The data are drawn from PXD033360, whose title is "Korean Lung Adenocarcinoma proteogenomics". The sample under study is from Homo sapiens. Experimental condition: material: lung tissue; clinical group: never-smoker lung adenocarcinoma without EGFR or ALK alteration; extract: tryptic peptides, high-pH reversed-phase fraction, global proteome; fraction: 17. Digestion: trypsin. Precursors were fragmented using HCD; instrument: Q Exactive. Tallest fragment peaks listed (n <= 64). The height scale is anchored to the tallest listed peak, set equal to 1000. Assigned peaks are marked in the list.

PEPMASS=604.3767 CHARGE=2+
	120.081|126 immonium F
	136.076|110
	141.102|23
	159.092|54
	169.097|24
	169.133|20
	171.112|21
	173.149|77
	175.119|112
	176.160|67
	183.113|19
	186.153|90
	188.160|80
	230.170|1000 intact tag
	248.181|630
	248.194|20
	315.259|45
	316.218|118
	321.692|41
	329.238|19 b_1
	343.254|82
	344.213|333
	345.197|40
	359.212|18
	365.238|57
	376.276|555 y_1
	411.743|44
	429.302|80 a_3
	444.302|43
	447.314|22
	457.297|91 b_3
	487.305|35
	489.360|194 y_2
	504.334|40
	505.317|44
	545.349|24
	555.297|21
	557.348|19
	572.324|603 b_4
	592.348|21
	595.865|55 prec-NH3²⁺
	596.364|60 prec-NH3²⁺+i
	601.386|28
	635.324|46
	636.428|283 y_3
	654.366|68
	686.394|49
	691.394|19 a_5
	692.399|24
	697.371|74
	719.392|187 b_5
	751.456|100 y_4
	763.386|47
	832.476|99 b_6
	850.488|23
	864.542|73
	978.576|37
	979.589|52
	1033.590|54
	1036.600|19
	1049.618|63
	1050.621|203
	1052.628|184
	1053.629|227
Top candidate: (tmt)-VAGDFIK(tmt), 0.30; (tmt)-VAGDIFK(tmt), 0.10